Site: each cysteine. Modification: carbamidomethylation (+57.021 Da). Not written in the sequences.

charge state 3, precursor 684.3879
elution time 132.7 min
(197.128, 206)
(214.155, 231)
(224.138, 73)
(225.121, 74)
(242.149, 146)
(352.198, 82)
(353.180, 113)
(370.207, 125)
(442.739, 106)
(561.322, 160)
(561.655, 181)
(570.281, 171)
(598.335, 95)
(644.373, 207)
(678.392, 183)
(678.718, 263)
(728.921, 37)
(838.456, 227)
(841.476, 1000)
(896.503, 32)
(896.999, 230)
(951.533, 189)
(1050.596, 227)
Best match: QLQPQGIHVVIGHGAELVR
P(correct): 0.90
Modifications: none; Calculated mass: 2050.1436 Da; Mass error: -0.8 ppm; Backbone bonds with an ion: 7 of 18; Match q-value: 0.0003; Protein match: Bifunctional protein GlmU (glmU, Q88BX6); Protein's organism: Pseudomonas putida; Neutral mass: 2050.142 Da; Stretches of unproven order: Q1-L2, P4-Q5, G6-V9, G12-H13, G14-R19
Peak labels: 214.155: a2, 224.138: b2-H2O, 225.121: b2-NH3, 242.149: b2, 352.198: b3-H2O, 353.180: b3-NH3, 370.207: b3, 442.739: b8-H2O++, 561.322: y16+++, 561.655: y16+++ 13C, 644.373: y6, 728.921: y14++, 838.456: y8, 841.476: y16++, 896.503: y17-H2O++, 896.999: y17-NH3++, 951.533: y9, 1050.596: y10

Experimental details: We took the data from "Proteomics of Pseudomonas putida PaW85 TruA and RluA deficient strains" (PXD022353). Source organism: Pseudomonas putida KT2440. The sample: strain: PaW85 (KT2440 isogenic); material: whole cells; genotype: truA deletion; medium: M9 glucose + casamino acids; time: mid-log phase. The proteins underwent trypsin digestion. What were the spectra measured on? LTQ Orbitrap XL.